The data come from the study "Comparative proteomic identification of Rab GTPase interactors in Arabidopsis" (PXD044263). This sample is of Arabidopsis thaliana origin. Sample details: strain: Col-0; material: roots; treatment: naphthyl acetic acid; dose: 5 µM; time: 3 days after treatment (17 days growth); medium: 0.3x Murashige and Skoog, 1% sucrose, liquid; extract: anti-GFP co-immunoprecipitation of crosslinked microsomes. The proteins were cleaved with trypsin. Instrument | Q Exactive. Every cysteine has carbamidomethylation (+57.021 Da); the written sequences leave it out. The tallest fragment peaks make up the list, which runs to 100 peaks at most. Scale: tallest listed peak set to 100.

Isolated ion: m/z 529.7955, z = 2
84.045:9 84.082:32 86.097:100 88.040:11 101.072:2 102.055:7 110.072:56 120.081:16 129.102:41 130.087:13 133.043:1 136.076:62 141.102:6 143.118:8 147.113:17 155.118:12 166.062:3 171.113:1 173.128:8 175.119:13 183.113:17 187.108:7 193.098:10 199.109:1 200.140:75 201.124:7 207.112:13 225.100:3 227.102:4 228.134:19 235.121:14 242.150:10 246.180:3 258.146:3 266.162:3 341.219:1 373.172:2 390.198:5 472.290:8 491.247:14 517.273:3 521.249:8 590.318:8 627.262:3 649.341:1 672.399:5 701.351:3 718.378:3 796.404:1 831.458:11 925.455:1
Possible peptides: {"NILQVTNEK": "99%"}
Mods: none | Molecular formula: C45H79N13O16 | Calculated mass: 1057.5768 Da | Observed mass: 1057.576 Da
Matched peaks: y1 = 147.113; y3 = 390.198; y4 = 491.247; y5 = 590.318; y6 = 718.378; y7 = 831.458; b2 = 228.134; b3 = 341.219; y1-H2O = 129.102; y1-NH3 = 130.087; y2-H2O = 258.146; y3-NH3 = 373.172; y6-NH3 = 701.351; a2 = 200.140; internal-VT-CO = 173.128; internal-VT-H2O = 183.113; internal-VT = 201.124; internal-LQ = 242.150; immonium E-H2O = 84.045; immonium K-NH3 = 84.082; immonium L/I = 86.097; immonium Q = 101.072; immonium E = 102.055